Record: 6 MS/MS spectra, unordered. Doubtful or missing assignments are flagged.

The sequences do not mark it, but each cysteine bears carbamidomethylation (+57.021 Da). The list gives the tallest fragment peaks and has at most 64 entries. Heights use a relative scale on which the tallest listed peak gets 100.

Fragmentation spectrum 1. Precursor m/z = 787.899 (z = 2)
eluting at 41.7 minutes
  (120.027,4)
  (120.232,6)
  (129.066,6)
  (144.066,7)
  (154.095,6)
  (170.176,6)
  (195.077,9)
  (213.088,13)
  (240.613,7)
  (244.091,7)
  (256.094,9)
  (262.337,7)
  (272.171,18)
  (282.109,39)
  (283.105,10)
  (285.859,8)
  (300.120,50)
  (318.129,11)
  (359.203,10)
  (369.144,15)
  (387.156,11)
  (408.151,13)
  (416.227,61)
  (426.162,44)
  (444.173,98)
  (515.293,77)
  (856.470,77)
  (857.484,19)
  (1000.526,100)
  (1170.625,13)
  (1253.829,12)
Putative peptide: [Acetyl]-TSSSGLGSPMIVGSPR
Est. probability: 0.99
Formula: C65H111N19O24S
Taxon: Homo sapiens
Peaks accounted for:
- y10, 1000.526
- b5-H2O, 444.173
- y5, 515.293
- y8, 856.470
- y4, 416.227
- b3-H2O, 300.120
- y2, 272.171
- y12, 1170.625
- b2-H2O, 213.088
- b3, 318.129
- y3, 359.203
- b1, 144.066

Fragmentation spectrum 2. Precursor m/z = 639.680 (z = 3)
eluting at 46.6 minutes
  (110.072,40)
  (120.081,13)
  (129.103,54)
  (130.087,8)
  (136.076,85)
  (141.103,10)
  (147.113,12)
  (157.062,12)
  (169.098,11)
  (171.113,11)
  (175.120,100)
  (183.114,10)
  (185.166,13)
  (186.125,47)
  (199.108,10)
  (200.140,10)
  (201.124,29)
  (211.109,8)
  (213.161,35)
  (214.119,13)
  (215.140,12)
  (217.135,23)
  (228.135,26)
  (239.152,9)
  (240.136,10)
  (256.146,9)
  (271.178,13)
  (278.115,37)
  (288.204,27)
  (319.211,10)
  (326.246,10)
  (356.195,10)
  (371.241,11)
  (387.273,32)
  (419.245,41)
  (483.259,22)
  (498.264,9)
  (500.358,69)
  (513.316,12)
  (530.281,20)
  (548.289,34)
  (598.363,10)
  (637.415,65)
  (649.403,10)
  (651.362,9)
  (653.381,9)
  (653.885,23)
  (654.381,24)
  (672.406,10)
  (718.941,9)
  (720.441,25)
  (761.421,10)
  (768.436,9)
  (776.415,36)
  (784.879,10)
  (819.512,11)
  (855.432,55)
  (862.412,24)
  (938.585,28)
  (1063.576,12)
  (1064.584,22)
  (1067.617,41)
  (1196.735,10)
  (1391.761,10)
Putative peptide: SDYNIQKESTLHLVLR as its M+1 isotope
Est. probability: 0.80
Also possible: SDYN[Deamidated]IQKESTLHLVLR, 0.10
Peaks accounted for, taking the likeliest candidate:
- y1, 175.120
- immonium Y, 136.076
- y4, 500.358
- y5, 637.415
- y9, 1067.617
- immonium H, 110.072
- y3, 387.273
- y8, 938.585
- y2, 288.204
- y11-NH3²⁺+i, 654.381
- y11-NH3²⁺, 653.885
- y2-NH3, 271.178
- y5²⁺, 319.211
- internal-NIQ, 356.195
- internal-LVL, 326.246
- y10²⁺, 598.363
- y11-H2O²⁺, 653.381
- y12²⁺, 718.941

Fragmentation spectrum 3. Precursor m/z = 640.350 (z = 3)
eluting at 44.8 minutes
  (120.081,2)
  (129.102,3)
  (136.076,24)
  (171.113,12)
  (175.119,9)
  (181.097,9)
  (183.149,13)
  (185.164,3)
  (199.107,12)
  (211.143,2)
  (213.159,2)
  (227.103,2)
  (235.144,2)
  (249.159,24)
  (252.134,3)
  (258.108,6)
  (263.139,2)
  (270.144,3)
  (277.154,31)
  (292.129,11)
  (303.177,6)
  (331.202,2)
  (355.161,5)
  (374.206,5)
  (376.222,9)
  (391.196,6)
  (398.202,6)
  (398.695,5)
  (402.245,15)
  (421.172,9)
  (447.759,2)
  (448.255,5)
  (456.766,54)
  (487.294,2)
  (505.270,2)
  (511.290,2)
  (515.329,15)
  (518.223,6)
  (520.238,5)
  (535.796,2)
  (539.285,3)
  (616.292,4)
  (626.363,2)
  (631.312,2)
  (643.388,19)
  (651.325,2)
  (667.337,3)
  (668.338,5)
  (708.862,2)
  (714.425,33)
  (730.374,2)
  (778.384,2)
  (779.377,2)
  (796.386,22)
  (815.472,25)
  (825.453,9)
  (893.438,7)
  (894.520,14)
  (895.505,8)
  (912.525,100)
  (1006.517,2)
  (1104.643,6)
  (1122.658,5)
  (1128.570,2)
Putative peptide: YLVYQEPIPTAQLVQR as its M+1 isotope
Est. probability: 0.90
Formula: C89H140N22O25
Taxon: Homo sapiens
Peaks accounted for:
- y8, 912.525
- y8²⁺, 456.766
- y6, 714.425
- b2, 277.154
- y7, 815.472
- a2, 249.159
- immonium Y, 136.076
- b6, 796.386
- y5, 643.388
- y4, 515.329
- y3, 402.245
- y8-H2O, 894.520
- internal-PI-CO, 183.149
- internal-PT, 199.107
- internal-PT-CO, 171.113
- internal-YQ, 292.129
- y1, 175.119
- internal-YQE, 421.172
- internal-PT-H2O, 181.097
- b3, 376.222
- y8-NH3, 895.505
- b7, 893.438
- internal-QE, 258.108
- y2, 303.177
- y10-H2O, 1104.643
- internal-VYQ, 391.196
- internal-PTAQ, 398.202
- internal-YQEP, 518.223
- internal-VYQE, 520.238
- b5+i, 668.338
- y10, 1122.658
- internal-QEP, 355.161
- y8-NH3²⁺, 448.255
- b4, 539.285
- internal-PTA-H2O, 252.134
- b5, 667.337
- internal-LV-CO, 185.164
- internal-PTA, 270.144
- internal-VY-CO, 235.144
- a4, 511.290
- internal-LV, 213.159
- b8, 1006.517
- y8-H2O²⁺, 447.759
- internal-PI, 211.143
- internal-VY, 263.139
- internal-EP, 227.103

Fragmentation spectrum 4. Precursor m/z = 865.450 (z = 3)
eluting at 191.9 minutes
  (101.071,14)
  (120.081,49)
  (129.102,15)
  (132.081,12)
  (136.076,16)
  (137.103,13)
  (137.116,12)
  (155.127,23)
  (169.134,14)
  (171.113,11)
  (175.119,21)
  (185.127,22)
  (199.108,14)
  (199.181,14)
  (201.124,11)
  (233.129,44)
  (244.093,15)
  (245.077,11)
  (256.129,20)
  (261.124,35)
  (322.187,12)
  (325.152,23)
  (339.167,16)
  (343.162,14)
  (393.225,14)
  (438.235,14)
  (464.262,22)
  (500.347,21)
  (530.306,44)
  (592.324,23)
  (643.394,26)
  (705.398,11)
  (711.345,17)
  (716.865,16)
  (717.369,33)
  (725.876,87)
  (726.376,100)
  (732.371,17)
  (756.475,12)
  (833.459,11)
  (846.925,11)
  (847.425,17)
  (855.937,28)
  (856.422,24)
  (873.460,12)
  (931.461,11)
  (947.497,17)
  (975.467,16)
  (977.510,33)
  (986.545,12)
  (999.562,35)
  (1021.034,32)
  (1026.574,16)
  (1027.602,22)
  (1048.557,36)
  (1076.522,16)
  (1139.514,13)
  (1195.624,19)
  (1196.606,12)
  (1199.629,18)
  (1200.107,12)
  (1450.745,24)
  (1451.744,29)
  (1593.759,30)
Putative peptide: ATGATPIAGRFTPGTFTNQIQAAFR
Est. probability: 0.90
Formula: C116H180N34O34
Taxon: Homo sapiens
Peaks accounted for:
- y13²⁺+i, 726.376
- y13²⁺, 725.876
- immonium F, 120.081
- y9, 1048.557
- y13-NH3²⁺, 717.369
- y13+i, 1451.744
- y13, 1450.745
- y5, 592.324
- y4, 464.262
- y1, 175.119
- internal-TPG, 256.129
- y10, 1195.624
- y8, 947.497
- y13-H2O²⁺, 716.865
- immonium Q, 101.071
- y3, 393.225
- y2, 322.187
- y7, 833.459
- y6, 705.398

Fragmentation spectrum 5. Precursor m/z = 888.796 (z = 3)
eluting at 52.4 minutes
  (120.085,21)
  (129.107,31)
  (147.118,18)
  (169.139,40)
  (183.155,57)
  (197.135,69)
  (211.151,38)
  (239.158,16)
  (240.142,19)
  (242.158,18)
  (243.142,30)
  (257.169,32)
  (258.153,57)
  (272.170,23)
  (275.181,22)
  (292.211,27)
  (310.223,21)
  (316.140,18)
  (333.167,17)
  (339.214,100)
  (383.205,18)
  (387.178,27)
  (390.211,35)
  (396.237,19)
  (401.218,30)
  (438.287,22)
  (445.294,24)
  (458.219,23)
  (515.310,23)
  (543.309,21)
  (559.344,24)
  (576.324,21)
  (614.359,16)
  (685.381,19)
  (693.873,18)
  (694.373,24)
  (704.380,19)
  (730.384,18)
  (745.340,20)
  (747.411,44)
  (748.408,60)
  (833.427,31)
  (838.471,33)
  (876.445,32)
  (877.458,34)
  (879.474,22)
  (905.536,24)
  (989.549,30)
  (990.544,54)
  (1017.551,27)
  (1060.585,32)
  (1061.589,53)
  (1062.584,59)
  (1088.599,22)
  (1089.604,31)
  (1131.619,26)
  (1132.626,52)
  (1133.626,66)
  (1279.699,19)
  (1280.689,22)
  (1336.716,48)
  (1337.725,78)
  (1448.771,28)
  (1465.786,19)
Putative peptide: [Carbamyl]-QFVTGTSKVPLQGFAALEGMNGIQK
Est. probability: 0.55
Also possible: none of these, 0.45
Peaks accounted for:
- a3, 390.211
- b13²⁺+i, 694.373
- b13²⁺, 693.873

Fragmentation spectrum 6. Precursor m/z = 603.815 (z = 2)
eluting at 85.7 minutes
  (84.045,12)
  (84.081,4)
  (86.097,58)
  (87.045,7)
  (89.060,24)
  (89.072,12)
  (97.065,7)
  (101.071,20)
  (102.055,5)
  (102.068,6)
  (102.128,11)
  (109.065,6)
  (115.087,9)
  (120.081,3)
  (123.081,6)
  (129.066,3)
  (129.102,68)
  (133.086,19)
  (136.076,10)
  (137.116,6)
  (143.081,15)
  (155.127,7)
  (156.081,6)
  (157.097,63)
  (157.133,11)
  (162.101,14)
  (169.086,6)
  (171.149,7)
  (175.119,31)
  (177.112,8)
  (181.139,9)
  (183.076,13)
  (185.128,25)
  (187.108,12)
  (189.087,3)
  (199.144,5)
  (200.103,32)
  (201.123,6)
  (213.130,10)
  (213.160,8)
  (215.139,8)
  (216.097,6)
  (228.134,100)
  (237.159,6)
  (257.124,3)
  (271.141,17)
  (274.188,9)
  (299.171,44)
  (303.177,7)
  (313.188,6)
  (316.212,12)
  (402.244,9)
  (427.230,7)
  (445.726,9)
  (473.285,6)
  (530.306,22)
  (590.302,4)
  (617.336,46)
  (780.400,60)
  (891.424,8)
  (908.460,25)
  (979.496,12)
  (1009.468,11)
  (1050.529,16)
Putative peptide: [Carbamyl]-IAAQYSGAQVR
Est. probability: 0.99
Formula: C51H83N17O17
Taxon: Homo sapiens
Peaks accounted for:
- b2, 228.134
- a1, 129.102
- b1, 157.097
- y7, 780.400
- immonium L/I, 86.097
- y6, 617.336
- b3, 299.171
- internal-AQ, 200.103
- y1, 175.119
- y8, 908.460
- y5, 530.306
- immonium Q, 101.071
- internal-AAQ, 271.141
- y10, 1050.529
- internal-AA, 143.081
- y9, 979.496
- immonium Q-NH3, 84.045
- immonium Y, 136.076
- y8-H2O²⁺, 445.726
- y3, 402.244
- internal-AA-CO, 115.087
- y2, 274.188
- y8-NH3, 891.424
- b4, 427.230
- internal-SGA, 216.097
- y4, 473.285
- internal-GAQ, 257.124
- internal-GA, 129.066

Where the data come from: Origin (species): Homo sapiens. Peptide fragmentation: HCD.